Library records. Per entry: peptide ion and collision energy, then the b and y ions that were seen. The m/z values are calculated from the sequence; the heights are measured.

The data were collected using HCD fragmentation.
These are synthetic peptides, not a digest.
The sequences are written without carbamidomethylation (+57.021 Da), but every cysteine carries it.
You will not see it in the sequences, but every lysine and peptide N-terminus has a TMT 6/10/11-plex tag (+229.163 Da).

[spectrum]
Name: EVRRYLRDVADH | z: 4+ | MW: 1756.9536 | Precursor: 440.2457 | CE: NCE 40
156.077 | 1.000 y1+,
271.104 | 0.160 y2+,
307.695 | 0.060 b3++,
342.141 | 0.110 y3+,
359.213 | 0.330 b1+,
385.745 | 0.030 b4++,
401.582 | 0.100 b7+++,
439.924 | 0.140 b8+++,
441.209 | 0.040 y4+,
458.281 | 0.120 b2+,
467.277 | 0.090 b5++,
472.947 | 0.030 b9+++,
494.746 | 0.020 y8++,
496.626 | 0.120 b10+++,
523.819 | 0.060 b6++,
534.969 | 0.200 b11+++

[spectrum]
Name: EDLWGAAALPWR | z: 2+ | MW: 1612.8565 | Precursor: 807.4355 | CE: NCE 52
175.119 | 0.380 y1+,
359.213 | 0.250 b1+,
361.198 | 0.030 y2+,
458.251 | 0.120 y3+,
474.240 | 1.000 b2+,
571.335 | 0.020 y4+,
587.324 | 0.230 b3+,
642.372 | 0.010 y5+,
773.403 | 0.070 b4+,
830.425 | 0.260 b5+,
841.468 | 0.020 y8+,
901.462 | 0.110 b6+,
972.499 | 0.030 b7+,
1140.631 | 0.010 y10+

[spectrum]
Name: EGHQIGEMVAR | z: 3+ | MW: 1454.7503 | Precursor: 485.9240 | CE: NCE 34
175.119 | 0.140 y1+,
246.156 | 0.060 y2+,
277.150 | 0.220 b3++,
341.180 | 1.000 b4++,
345.224 | 0.070 y3+,
359.213 | 0.060 b1+,
397.722 | 0.060 b5++,
416.234 | 0.220 b2+,
426.232 | 0.050 b6++,
476.265 | 0.180 y4+,
490.754 | 0.070 b7++,
553.293 | 0.550 b3+,
556.274 | 0.020 b8++,
605.308 | 0.070 y5+,
662.329 | 0.580 y6+,
681.352 | 0.070 b4+,
775.413 | 0.230 y7+,
903.472 | 0.030 y8+

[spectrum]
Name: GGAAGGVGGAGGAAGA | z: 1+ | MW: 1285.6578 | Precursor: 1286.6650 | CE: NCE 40
147.076 | 0.030 y2+,
218.114 | 0.030 y3+,
287.192 | 0.180 b1+,
344.213 | 0.450 b2+,
415.250 | 0.860 b3+,
486.287 | 0.520 b4+,
543.309 | 0.570 b5+,
600.330 | 1.000 b6+,
699.399 | 0.230 b7+,
756.420 | 0.280 b8+,
813.442 | 0.280 b9+,
884.479 | 0.100 b10+,
941.500 | 0.100 b11+,
998.522 | 0.120 b12+,
1069.559 | 0.040 b13+

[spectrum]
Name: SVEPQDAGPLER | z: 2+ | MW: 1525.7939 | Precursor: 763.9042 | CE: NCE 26
175.119 | 0.160 y1+,
304.162 | 0.010 y2+,
317.202 | 0.100 b1+,
416.271 | 0.110 b2+,
514.298 | 0.020 y4+,
545.313 | 0.450 b3+,
571.320 | 0.040 y5+,
642.366 | 1.000 b4+,
757.384 | 0.030 y7+,
770.425 | 0.030 b5+,
885.452 | 0.810 b6+,
956.489 | 0.070 b7+,
982.495 | 0.340 y9+,
1013.510 | 0.080 b8+,
1111.538 | 0.080 y10+,
1210.606 | 0.060 y11+,
1223.647 | 0.020 b10+,
1352.690 | 0.080 b11+

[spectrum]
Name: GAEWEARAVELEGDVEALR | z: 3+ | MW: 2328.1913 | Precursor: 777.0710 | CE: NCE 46
175.119 | 1.000 y1+,
287.192 | 0.150 b1+,
288.203 | 0.090 y2+,
358.229 | 0.210 b2+,
359.240 | 0.370 y3+,
487.271 | 0.760 b3+,
488.283 | 0.160 y4+,
515.269 | 0.090 b7++,
550.788 | 0.040 b8++,
587.351 | 0.610 y5+,
600.322 | 0.060 b9++,
650.841 | 0.110 y12++,
664.843 | 0.270 b10++,
673.351 | 0.350 b4+,
702.378 | 0.040 y6+,
721.385 | 0.090 b11++,
759.400 | 0.190 y7+,
764.410 | 0.050 y14++,
785.907 | 0.090 b12++,
802.393 | 0.390 b5+,
814.418 | 0.080 b13++,
871.931 | 0.520 b14++,
873.430 | 0.110 b6+,
888.442 | 0.100 y8+,
921.465 | 0.030 b15++,
921.971 | 0.020 y16++,
986.492 | 0.030 y17++,
1001.526 | 0.110 y9+,
1130.569 | 0.080 y10+,
1229.637 | 0.040 y11+,
1300.674 | 0.050 y12+

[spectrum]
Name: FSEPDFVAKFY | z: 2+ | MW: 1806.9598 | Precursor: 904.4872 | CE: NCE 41
377.239 | 0.540 b1+,
464.271 | 0.510 b2+,
593.313 | 0.710 b3+,
686.407 | 0.270 y3+,
690.366 | 0.060 b4+,
740.416 | 0.080 b9++,
757.445 | 0.320 y4+,
805.393 | 1.000 b5+,
856.513 | 0.090 y5+,
952.461 | 0.330 b6+,
1003.581 | 0.160 y6+,
1051.530 | 0.180 b7+,
1118.608 | 0.030 y7+,
1122.567 | 0.110 b8+,
1215.661 | 0.150 y8+,
1431.736 | 0.040 y10+

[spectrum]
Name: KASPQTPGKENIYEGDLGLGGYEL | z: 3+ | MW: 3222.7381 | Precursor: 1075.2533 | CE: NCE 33
132.102 | 0.074 y1+,
261.145 | 0.130 y2+,
294.218 | 0.056 b1++,
329.736 | 0.074 b2++,
373.252 | 0.259 b3++,
424.208 | 0.093 y3+,
485.808 | 0.389 b5++,
536.332 | 0.778 b6++,
538.251 | 0.074 y5+,
587.428 | 0.333 b1+,
651.335 | 0.074 y6+,
658.465 | 0.204 b2+,
708.356 | 0.111 y7+,
745.497 | 0.333 b3+,
791.998 | 0.278 b9++,
821.440 | 0.093 y8+,
856.519 | 0.241 b10++,
913.541 | 0.611 b11++,
970.083 | 0.611 b12++,
1051.614 | 0.333 b13++,
1071.656 | 0.352 b6+,
1116.136 | 0.500 b14++,
1144.646 | 0.148 b15++,
1202.160 | 1.000 b16++,
1225.730 | 0.037 b8+,
1258.702 | 0.333 b17++,
1287.213 | 0.667 b18++,
1343.755 | 0.185 b19++,
1372.265 | 0.111 b20++,
1400.776 | 0.185 b21++,
1482.308 | 0.037 b22++

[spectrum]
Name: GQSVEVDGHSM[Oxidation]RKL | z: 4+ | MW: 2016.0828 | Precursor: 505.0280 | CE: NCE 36
339.534 | 0.020 y6+++,
358.541 | 0.040 y7+++,
396.883 | 0.050 y8+++,
415.250 | 0.320 b2+,
429.906 | 0.050 y9+++,
440.268 | 0.060 y5++,
489.360 | 0.020 y2+,
502.282 | 1.000 b3+,
508.797 | 0.060 y6++,
537.308 | 0.340 y7++,
594.821 | 0.410 y8++,
601.351 | 0.370 b4+,
644.356 | 0.310 y9++,
708.877 | 0.350 y10++,
730.393 | 0.340 b5+,
758.411 | 0.020 y11++,
944.489 | 0.020 b7+

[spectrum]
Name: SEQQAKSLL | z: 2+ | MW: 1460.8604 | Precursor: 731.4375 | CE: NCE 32
317.202 | 0.220 b1+,
446.245 | 0.340 b2+,
565.832 | 0.540 b6++,
574.303 | 0.160 b3+,
609.348 | 0.680 b7++,
665.890 | 1.000 b8++,
689.476 | 0.130 y4+,
702.362 | 0.170 b4+,
760.513 | 0.150 y5+,
773.399 | 0.110 b5+,
888.572 | 0.080 y6+,
1016.630 | 0.100 y7+,
1145.673 | 0.060 y8+

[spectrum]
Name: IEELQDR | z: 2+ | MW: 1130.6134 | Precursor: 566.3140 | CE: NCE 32
175.119 | 1.000 y1+,
290.146 | 0.040 y2+,
343.254 | 0.240 b1+,
418.204 | 0.030 y3+,
472.297 | 0.230 b2+,
531.289 | 0.250 y4+,
601.339 | 0.550 b3+,
660.331 | 0.160 y5+,
714.424 | 0.340 b4+,
789.374 | 0.270 y6+,
842.482 | 0.230 b5+,
957.509 | 0.790 b6+

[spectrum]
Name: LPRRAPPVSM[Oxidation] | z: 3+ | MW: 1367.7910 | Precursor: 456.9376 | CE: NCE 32
166.053 | 1.000 y1+,
253.085 | 0.834 y2+,
343.254 | 0.250 b1+,
376.758 | 0.417 b4++,
412.277 | 0.333 b5++,
509.330 | 0.417 b7++,
546.259 | 0.417 y5+,
558.864 | 0.500 b8++,
596.408 | 0.083 b3+,
602.380 | 0.417 b9++,
823.546 | 0.083 b5+